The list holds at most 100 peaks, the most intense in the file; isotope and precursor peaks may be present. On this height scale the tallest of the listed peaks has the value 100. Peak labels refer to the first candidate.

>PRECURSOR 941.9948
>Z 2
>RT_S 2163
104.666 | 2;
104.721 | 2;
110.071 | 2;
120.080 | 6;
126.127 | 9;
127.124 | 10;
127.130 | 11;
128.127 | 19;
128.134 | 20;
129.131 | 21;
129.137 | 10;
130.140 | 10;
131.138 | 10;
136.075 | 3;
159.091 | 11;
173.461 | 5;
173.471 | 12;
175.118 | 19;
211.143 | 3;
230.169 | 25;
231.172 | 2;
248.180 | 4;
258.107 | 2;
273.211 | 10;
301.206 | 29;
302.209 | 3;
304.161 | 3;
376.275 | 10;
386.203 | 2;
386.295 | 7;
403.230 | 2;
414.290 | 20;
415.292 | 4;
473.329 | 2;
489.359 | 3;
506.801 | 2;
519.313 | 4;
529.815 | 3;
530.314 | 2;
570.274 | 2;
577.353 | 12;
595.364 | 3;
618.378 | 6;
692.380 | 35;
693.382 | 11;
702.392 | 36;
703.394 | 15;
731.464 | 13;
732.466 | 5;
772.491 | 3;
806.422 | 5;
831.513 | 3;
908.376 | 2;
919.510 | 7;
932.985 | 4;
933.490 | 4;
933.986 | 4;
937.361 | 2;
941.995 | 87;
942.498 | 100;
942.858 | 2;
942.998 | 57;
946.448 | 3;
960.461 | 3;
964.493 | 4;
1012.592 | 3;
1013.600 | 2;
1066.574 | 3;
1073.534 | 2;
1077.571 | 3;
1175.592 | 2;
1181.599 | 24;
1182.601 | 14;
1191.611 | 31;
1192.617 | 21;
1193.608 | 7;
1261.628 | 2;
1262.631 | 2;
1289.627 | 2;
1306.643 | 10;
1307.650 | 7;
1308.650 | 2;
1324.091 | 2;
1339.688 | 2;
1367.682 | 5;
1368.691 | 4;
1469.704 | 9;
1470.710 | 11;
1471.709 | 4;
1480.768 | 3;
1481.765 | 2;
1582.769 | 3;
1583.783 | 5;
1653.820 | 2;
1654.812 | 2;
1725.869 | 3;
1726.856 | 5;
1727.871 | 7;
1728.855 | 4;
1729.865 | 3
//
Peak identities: Imm-F 120.080, reporter ion 126.127, reporter ion 127.124, reporter ion 127.130, reporter ion 128.127, reporter ion 128.134, reporter ion 129.131, reporter ion 129.137, reporter ion 130.140, reporter ion 131.138, Imm-Y 136.075, Imm-W 159.091, y1 175.118, cleaved tag 230.169, cleaved tag isotope 231.172, a1 273.211, b1 301.206, b1 isotope 302.209, y2 304.161, y3-NH3 386.203, a2 386.295, y3 403.230, b2 414.290, b2 isotope 415.292, b3 577.353, b4 692.380, b4 isotope 693.382, y5 702.392, y5 isotope 703.394, b5 806.422, b6 919.510, precursor-H2O++ 932.985, precursor-H2O++ isotope 933.490, precursor-H2O++ 2nd isotope 933.986, precursor++ 941.995, precursor++ isotope 942.498, precursor++ 2nd isotope 942.998, y7 964.493, b7 1066.574, y8 1077.571, b8 1181.599, b8 isotope 1182.601, y9 1191.611, y9 isotope 1192.617, y10-NH3 1289.627, y10 1306.643, y10 isotope 1307.650, y10 2nd isotope 1308.650, a9 1339.688, b9 1367.682, b9 isotope 1368.691, y11 1469.704, y11 isotope 1470.710, y11 2nd isotope 1471.709, b10 1480.768, b10 isotope 1481.765
Best hit: (tmt)-AIYN(deam)NLFDWIVER
How sure: 0.99
Other candidates: none
Modifications: a TMT 6/10/11-plex tag on the N-terminus and deamidation on N4
Calculated monoisotopic mass: 1881.9828 Da
Error: -4.1 ppm
Bond coverage: 12 of 12
Measured neutral mass: 1881.975 Da
Residues whose order the peaks leave open: none

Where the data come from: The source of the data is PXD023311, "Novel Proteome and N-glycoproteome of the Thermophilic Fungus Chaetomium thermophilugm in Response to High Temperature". The analysed material came from Thermochaetoides thermophila. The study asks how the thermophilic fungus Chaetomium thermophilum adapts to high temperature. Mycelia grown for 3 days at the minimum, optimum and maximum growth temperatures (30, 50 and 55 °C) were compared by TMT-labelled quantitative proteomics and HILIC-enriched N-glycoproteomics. Experimental condition: strain: CGMCC 3.17990; material: mycelium; medium: CCM medium; time: 3 days growth; temperature: 30, 50 and 55 °C mixed in one TMT set; fraction: 7. Proteolytic enzyme: trypsin. Tandem mass spectra were obtained on Q Exactive Plus by means of HCD fragmentation.